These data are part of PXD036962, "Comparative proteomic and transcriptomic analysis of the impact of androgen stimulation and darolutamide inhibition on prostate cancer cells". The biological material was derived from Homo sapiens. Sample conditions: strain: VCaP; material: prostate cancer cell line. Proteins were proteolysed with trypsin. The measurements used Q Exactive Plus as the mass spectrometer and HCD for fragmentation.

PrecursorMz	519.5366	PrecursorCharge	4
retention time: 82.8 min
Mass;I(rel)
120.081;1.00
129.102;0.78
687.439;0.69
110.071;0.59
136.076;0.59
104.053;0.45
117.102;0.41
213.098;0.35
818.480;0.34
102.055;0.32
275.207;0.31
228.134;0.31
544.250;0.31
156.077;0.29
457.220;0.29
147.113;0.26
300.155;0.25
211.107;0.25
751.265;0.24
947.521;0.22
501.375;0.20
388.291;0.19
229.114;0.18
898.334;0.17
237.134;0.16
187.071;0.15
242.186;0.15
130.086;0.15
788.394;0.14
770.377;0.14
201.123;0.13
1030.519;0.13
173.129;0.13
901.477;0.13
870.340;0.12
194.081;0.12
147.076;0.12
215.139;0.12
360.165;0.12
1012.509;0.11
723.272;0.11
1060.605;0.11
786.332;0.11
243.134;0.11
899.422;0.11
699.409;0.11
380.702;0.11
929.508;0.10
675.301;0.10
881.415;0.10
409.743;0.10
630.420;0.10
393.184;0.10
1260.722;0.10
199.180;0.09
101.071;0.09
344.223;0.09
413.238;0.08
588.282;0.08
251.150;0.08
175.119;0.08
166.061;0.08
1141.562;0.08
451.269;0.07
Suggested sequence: VQSSYLHSLLEMGELLKK - confident
Organism: Homo sapiens
Neutral mass: 2074.117 Da
Residues whose order the peaks leave open: V1-Q2, S3-H7, S8-L9
Explained peaks:
ion	m/z
y1	147.113
y2	275.207
y3	388.291
y4	501.375
y5	630.420
y6	687.439
y6(2+)	344.223
y7	818.480
y7(2+)	409.743
y8	947.521
y9	1060.605
y11	1260.722
b2	228.134
y1-18	129.102
y1-17	130.086
y8-18	929.508
b2-17	211.107
GEL internal	300.155
GELL internal	413.238
LHSL internal	451.269
immonium Q	101.071
immonium E	102.055
immonium M	104.053
immonium H	110.071
immonium Y	136.076